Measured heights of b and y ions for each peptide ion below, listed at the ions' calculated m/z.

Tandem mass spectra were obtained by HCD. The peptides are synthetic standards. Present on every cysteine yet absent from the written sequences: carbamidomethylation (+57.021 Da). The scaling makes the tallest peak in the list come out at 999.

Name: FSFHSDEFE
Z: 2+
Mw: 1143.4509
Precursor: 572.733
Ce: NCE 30
x: [148.060, 235.108, 295.129, 361.151, 382.176, 425.672, 519.235, 606.267, 721.294, 850.337, 910.358, 997.390]
rel_int: [979, 50, 340, 30, 60, 70, 150, 80, 210, 999, 40, 320]
ann: ["y1", "b2", "y2", "b6++", "b3", "b7++", "b4", "b5", "b6", "b7", "y7", "y8"]

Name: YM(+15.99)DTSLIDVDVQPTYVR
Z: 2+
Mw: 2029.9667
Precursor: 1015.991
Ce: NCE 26
x: [175.119, 274.187, 311.106, 426.133, 437.251, 527.181, 538.298, 614.213, 635.351, 727.297, 763.410, 840.381, 862.478, 955.408, 977.505, 1054.476, 1076.573, 1169.503, 1191.600, 1268.572, 1304.684, 1396.630, 1417.769, 1504.801, 1605.848, 1720.875]
rel_int: [70, 58, 151, 139, 35, 116, 23, 58, 709, 151, 314, 163, 186, 105, 500, 93, 279, 58, 999, 46, 604, 81, 232, 221, 58, 174]
ann: ["y1", "y2", "b2", "b3", "y3", "b4", "y4", "b5", "y5", "b6", "y6", "b7", "y7", "b8", "y8", "b9", "y9", "b10", "y10", "b11", "y11", "b12", "y12", "y13", "y14", "y15"]

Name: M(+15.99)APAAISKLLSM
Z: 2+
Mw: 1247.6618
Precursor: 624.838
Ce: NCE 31
x: [150.058, 219.080, 237.090, 316.133, 350.174, 387.170, 450.255, 458.207, 463.258, 506.797, 515.802, 550.313, 551.320, 571.291, 591.353, 658.323, 678.385, 786.418, 791.470, 862.507, 899.502, 933.544, 1012.586, 1030.597, 1101.634]
rel_int: [140, 589, 330, 70, 30, 70, 30, 100, 10, 50, 999, 20, 20, 100, 70, 30, 310, 30, 130, 210, 80, 110, 100, 480, 20]
ann: ["y1", "b2", "y2", "b3", "y3", "b4", "b9++", "b5", "y4", "b10++", "y10++", "b11++", "y11++", "b6", "y5", "b7", "y6", "b8", "y7", "y8", "b9", "y9", "b10", "y10", "y11"]

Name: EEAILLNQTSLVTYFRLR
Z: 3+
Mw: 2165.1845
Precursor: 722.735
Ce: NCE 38
x: [175.119, 259.092, 288.203, 330.130, 377.722, 428.245, 443.214, 444.304, 477.780, 534.322, 556.298, 577.838, 591.373, 628.362, 692.391, 749.412, 754.436, 805.954, 855.484, 862.496, 919.038, 954.552, 1019.078, 1067.636, 1154.668, 1255.716, 1383.774, 1497.817]
rel_int: [270, 420, 70, 420, 10, 30, 90, 10, 30, 40, 20, 90, 40, 120, 200, 749, 50, 949, 130, 999, 200, 370, 10, 40, 90, 70, 20, 20]
ann: ["y1", "b2", "y2", "b3", "y5++", "y6++", "b4", "y3", "y7++", "y8++", "b5", "y9++", "y4", "y10++", "y11++", "y12++", "y5", "y13++", "y6", "y14++", "y15++", "y7", "y17++", "y8", "y9", "y10", "y11", "y12"]